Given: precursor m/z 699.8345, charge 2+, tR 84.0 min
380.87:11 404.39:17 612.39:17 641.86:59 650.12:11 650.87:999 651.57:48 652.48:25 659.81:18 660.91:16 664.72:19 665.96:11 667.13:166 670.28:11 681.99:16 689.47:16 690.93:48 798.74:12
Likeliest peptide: [+229.1629]-ES[+79.9663]PSWVTQR
Assignment confidence: medium
Other possibilities: [+229.1629]-ESPS[+79.9663]WVTQR, very low
These differ only in where the modification sits.
Precursor neutral mass: 1397.654 Da
Fragment assignments, taking the likeliest candidate:
* 650.87 = parent-H3PO4++
* 690.93 = parent-H2O++
* 612.39 = b4-H3PO4

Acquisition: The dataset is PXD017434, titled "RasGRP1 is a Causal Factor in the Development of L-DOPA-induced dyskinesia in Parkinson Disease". Sample origin: Mus musculus. Experimental condition: material: striatum; treatment: L-DOPA; extract: phosphopeptide enrichment (Fe-NTA). Peptides were generated by digestion with trypsin. For these measurements the instrument was Orbitrap Fusion and fragmentation was done by CID. The fragment scans are low resolution (about ±0.5 m/z).